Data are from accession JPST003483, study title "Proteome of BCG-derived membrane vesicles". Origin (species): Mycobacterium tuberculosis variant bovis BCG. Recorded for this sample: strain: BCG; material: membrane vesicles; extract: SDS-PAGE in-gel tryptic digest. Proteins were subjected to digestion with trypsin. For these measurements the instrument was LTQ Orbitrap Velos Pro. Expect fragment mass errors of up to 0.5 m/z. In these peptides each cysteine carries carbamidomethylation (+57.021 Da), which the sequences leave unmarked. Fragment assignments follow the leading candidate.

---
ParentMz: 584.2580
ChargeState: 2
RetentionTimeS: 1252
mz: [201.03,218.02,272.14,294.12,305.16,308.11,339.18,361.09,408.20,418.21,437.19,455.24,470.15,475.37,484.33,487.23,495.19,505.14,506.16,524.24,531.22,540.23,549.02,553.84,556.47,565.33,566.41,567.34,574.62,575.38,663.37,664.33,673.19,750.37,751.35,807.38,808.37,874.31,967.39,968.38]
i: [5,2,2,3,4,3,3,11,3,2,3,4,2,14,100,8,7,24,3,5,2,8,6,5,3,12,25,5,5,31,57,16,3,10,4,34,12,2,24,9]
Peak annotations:
294.12: y2
408.20: y3
495.19: y4
566.41: y5
663.37: y6
750.37: y7
807.38: y8
967.39: y9
484.33: y9++
201.03: b2
361.09: b3
418.21: b4
505.14: b5
673.19: b7
874.31: b9
475.37: y9-H2O++
487.23: b5-H2O
575.38: parent-H2O++
506.16: b5 isotope
567.34: y5 isotope
664.33: y6 isotope
751.35: y7 isotope
808.37: y8 isotope
968.38: y9 isotope
Potential peptides:
  AECGSPASNFK [firm]
Elemental formula: C48H74N14O18S
Calculated mass: 1166.5026 Da
Matched intensity: 85%
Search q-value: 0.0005
Protein: Lipoprotein LppU (lppU, A0A2I7WAM2)
Residues whose order the peaks leave open: A1-E2, F10-K11